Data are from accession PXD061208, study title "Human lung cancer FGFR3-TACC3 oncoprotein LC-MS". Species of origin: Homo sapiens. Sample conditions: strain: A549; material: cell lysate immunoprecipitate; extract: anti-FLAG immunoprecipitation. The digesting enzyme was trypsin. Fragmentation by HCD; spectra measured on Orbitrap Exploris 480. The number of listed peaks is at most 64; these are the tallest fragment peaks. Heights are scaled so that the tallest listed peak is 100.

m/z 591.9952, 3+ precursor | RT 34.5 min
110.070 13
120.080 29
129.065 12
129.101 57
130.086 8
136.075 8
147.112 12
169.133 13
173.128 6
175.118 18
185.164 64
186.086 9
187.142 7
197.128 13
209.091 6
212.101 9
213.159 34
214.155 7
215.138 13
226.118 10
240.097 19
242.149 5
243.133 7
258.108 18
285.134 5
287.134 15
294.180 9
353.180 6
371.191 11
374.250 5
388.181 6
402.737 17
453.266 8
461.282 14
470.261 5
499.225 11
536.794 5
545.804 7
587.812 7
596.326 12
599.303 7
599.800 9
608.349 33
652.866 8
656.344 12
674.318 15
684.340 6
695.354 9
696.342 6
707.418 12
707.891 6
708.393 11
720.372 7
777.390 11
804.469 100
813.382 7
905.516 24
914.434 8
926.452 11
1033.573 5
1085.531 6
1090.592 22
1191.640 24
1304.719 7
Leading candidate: VLEQLTGQTPVFSKAR
Estimated probability: 99%
Modified residues: none
Formula: C79H132N22O24
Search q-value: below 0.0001
Species: Homo sapiens
Measured neutral mass: 1772.964 Da
Labelled peaks: immonium F = 120.08, internal PV-CO = 169.13, y1+ = 175.12, a2+ = 185.16, internal GQ = 186.09, internal LT-CO = 187.14, internal PV = 197.13, b2+ = 213.16, internal QL-CO = 214.16, internal LT = 215.14, internal EQ-H2O = 240.10, internal QL = 242.15, internal LE = 243.13, internal EQ = 258.11, internal TGQ = 287.13, internal LEQ-H2O = 353.18, internal LEQ = 371.19, y3+ = 374.25, internal TGQT = 388.18, y7++ = 402.74, y8++ = 453.27, y4+ = 461.28, b4+ = 470.26, y10-H2O++ = 536.79, y10++ = 545.80, y11-NH3++ = 587.81, y11++ = 596.33, y5+ = 608.35, y12++ = 652.87, y6+ = 707.42, y13-H2O++ = 707.89, y7+ = 804.47, y8+ = 905.52, y9+ = 1033.57, y10+ = 1090.59, y11+ = 1191.64, y12+ = 1304.72